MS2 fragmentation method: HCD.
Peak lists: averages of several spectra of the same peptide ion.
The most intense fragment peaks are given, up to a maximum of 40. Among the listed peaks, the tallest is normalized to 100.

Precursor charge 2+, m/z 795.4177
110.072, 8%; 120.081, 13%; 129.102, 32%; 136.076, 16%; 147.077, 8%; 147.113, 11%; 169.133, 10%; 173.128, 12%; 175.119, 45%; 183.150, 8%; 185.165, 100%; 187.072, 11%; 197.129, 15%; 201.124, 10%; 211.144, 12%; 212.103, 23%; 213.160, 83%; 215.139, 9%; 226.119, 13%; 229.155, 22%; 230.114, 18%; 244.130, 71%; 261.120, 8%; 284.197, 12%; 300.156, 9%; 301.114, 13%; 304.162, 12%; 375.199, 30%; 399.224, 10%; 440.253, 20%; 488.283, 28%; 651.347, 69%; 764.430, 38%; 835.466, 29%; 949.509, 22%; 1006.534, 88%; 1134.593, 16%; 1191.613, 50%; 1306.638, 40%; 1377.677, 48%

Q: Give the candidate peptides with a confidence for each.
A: VLADGQGNAIYLAER
Match confidence: 0.99

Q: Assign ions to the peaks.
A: 175.119 is y1; 304.162 is y2; 375.199 is y3; 488.283 is y4; 651.347 is y5; 764.430 is y6; 835.466 is y7; 949.509 is y8; 1006.534 is y9; 1134.593 is y10; 1191.613 is y11; 1306.638 is y12; 1377.677 is y13; 213.160 is b2; 284.197 is b3; 399.224 is b4; 185.165 is a2; 187.072 is int AD; 300.156 is int LAD; 301.114 is int DGQ; 136.076 is imm. Y

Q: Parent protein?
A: Biotin carboxylase (accC, P24182), residues 214 to 228.

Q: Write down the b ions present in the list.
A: b2, b3 and b4.

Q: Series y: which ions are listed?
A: y1, y2, y3, y4, y5, y6, y7, y8, y9, y10, y11, y12 and y13.